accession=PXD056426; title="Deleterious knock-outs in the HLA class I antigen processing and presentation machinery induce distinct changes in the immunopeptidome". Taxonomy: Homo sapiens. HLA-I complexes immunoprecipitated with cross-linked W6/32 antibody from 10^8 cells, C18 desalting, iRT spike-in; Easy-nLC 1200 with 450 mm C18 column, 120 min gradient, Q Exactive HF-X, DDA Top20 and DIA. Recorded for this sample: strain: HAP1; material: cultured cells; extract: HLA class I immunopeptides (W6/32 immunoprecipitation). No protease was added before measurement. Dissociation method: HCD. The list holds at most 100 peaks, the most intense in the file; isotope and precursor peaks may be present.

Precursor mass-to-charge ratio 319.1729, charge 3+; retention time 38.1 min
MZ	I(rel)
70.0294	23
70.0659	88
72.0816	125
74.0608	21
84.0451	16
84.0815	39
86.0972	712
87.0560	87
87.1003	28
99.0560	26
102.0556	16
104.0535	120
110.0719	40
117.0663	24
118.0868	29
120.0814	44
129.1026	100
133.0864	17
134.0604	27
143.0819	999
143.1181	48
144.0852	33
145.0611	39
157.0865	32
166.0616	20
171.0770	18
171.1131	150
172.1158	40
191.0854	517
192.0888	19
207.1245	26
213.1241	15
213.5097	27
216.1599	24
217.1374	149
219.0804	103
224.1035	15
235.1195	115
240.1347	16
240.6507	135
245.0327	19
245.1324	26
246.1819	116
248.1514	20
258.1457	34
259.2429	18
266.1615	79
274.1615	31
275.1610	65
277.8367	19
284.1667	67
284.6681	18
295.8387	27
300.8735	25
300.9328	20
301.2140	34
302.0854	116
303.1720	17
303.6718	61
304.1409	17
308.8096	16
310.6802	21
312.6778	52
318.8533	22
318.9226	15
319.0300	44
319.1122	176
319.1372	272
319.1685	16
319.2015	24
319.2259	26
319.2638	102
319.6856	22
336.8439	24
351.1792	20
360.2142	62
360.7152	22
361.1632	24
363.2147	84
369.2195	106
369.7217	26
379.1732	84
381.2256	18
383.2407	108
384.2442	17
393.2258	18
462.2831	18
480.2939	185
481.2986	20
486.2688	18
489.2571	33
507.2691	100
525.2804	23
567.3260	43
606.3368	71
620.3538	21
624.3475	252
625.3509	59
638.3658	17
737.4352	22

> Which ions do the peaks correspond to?
  86.0972 imm L/I
  191.0854 a2+
  624.3475 y6+
  480.2939 y4+
  171.1131 int(LG)
  217.1374 int(ML-CO)
  240.6507 y4++
  72.0816 imm V
  104.0535 imm M
  246.1819 y2+
  235.1195 int(PH)
  383.2407 y3+
  369.2195 y7++
  219.0804 b2+
  70.0659 imm P
  379.1732 int(GSPH)
  363.2147 int(PHK)
  266.1615 int(HK)
  606.3368 y6-H2O+
  284.1667 y5++
  275.1610 y5-H2O++
  360.2142 y7-H2O++
  303.6718 y6-H2O++
  625.3509 y6+ isotope
  312.6778 y6++
  143.1181 int(LG-CO)
  567.3260 y5+
  110.0719 imm H
  172.1158 int(LG) isotope
  145.0611 int(GS)
  84.0815 imm K-NH3
  258.1457 int(LGS)
  118.0868 y1+
  87.1003 imm L/I isotope
  207.1245 int(PH-CO)
  369.7217 y7++ isotope
  245.1324 int(ML)
  117.0663 int(GS-CO)
  360.7152 y7-H2O++ isotope
  737.4352 y7+
  481.2986 y4+ isotope
  192.0888 a2+ isotope
  462.2831 y4-H2O+
  284.6681 y5++ isotope
  384.2442 y3+ isotope
  240.1347 int(LGS-H2O)

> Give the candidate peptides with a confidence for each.
1. SMLGSPHKV [99%]

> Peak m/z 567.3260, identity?
The ion y5+ gives the peak at m/z 567.3260; it corresponds to the last 5 residues (SPHKV), charge 1+.

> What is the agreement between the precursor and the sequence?
The error is +1.2 ppm relative to the theoretical m/z of 319.1725.

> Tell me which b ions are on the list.
b2.

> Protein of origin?
Phagosome assembly factor 1 (PHAF1, Q9BSU1), residues 250 to 258.